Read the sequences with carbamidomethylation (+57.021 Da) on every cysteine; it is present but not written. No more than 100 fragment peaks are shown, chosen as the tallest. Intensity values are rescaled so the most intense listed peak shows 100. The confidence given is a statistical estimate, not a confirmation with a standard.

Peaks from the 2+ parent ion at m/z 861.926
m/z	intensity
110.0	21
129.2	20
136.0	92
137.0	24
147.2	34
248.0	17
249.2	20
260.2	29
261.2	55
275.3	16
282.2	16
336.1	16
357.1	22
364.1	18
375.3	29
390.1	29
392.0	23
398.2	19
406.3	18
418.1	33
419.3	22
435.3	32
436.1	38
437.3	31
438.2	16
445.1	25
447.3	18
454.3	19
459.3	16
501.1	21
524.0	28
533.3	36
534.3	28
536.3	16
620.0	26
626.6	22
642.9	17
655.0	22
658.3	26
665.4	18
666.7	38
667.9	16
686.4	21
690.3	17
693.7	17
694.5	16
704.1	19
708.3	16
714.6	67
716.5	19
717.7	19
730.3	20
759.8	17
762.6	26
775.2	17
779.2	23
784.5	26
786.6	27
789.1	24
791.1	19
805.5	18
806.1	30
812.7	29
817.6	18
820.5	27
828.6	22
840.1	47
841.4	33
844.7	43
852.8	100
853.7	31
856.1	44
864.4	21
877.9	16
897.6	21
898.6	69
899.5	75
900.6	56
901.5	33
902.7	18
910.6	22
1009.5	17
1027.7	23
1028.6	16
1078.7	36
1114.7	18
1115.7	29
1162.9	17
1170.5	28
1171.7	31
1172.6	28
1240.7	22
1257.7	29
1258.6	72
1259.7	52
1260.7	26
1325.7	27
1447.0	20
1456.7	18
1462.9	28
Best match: IYEGVDSRLEYHNK
Confidence: high, 99%
Formula: C76H115N21O25
Theoretical neutral mass: 1721.8373 Da
Bonds covered: 7 of 13
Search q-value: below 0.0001
Organism: Toxoplasma gondii
Neutral mass: 1721.837 Da
Order not shown by the fragments: Y2-E3, G4-D6, S7-L9, E10-Y11
Peak labels: 110.0 [imm. H]; 129.2 [y1-H2O+]; 136.0 [imm. Y]; 147.2 [y1+]; 249.2 [a2+]; 261.2 [y2+]; 398.2 [y3+]; 406.3 [b3+]; 445.1 [b4-H2O+]; 524.0 [y8++]; 690.3 [y5+]; 805.5 [y13++]; 852.8 [precursor-H2O++]; 1325.7 [b11+]

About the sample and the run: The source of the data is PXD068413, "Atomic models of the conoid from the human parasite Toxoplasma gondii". The material is from Toxoplasma gondii. Cryo-EM structures of the Toxoplasma gondii conoid complexes were determined and conoid proteins identified. Proteomics of isolated conoid preparations (gel-separated, pooled sections) supported protein identification; a single run is deposited. The proteins had been digested by trypsin. Instrument: Orbitrap Eclipse. Fragment m/z values are accurate only to about 0.5.